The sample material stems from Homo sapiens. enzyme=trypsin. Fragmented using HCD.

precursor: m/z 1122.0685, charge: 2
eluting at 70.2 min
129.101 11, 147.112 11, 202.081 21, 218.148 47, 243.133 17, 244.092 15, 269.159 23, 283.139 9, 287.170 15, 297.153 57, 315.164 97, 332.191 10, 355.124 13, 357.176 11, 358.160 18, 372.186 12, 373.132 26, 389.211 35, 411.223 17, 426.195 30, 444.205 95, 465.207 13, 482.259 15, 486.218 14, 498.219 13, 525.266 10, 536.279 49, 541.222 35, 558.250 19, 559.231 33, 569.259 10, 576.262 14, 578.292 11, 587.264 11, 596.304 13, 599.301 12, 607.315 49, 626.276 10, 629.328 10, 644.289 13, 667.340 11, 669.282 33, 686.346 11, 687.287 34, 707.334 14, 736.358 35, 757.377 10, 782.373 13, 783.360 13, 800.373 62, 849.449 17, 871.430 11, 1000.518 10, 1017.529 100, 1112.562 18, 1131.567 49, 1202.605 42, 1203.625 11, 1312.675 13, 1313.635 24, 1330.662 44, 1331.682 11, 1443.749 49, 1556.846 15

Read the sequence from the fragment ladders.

The precursor has m/z 1122.0685 and charge 2+, which gives a neutral mass of 2242.122 Da.

The y-ion series, read from the C-terminus, with a start of 19.018 (water plus a proton):
y1 147.112: +128.094 = K
y2 218.148: +71.036 = A
y3 332.191: +114.043 = N
y4 389.211: +57.020 = G
y5 536.279: +147.068 = F
y6 607.315: +71.036 = A
y7 736.358: +129.043 = E
y8 849.449: +113.091 = L/I
y10 1017.529: +168.080 = a gap, perhaps A + P
y11 1131.567: +114.038 = N
y12 1202.605: +71.038 = A
y13 1330.662: +128.057 = Q
y14 1443.749: +113.087 = L/I
From the final y ion to the whole peptide (MH+): 799.38 = residues left unassigned

With a proton (1.007) as the starting point, the b ladder from the N-terminus reads:
b2 202.081: +201.074 = a gap, perhaps N + S
b3 315.164: +113.083 = L/I
b4 444.205: +129.041 = E
b5 559.231: +115.026 = D
b6 687.287: +128.056 = Q
b7 800.373: +113.086 = L/I

Reading, N- to C-terminus: {201.074}LEDQLLQAN{168.080}LEAFGNAK (unresolved stretches are given as masses). L = Leu or Ile.

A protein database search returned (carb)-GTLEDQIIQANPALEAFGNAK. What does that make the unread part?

The gap of 201.074 is (carb)-GT, calculated 201.075.
The gap of 168.080 is PA, calculated 168.090.
Calculated mass 2242.123 Da; observed 2242.122 Da.

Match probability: 0.99
Fragment assignments:
147.112 y1 +K
218.148 y2 +A
332.191 y3 +N
389.211 y4 +G
536.279 y5 +F
607.315 y6 +A
736.358 y7 +E
849.449 y8 +L
1017.529 y10 +PA
1131.567 y11 +N
1202.605 y12 +A
1330.662 y13 +Q
1443.749 y14 +I
202.081 b2 +(carb)-GT
315.164 b3 +L
444.205 b4 +E
559.231 b5 +D
687.287 b6 +Q
800.373 b7 +I
129.101 y1-H2O
372.186 y4-NH3
1313.635 y13-NH3
297.153 b3-H2O
426.195 b4-H2O
541.222 b5-H2O
669.282 b6-H2O
287.170 a3
243.133 internal LE
244.092 internal DQ
283.139 internal ANP
355.124 internal EDQ-H2O
357.176 internal DQI
358.160 internal LED
373.132 internal EDQ
411.223 internal PALE
482.259 internal PALEA
486.218 internal LEDQ
629.328 internal PALEAF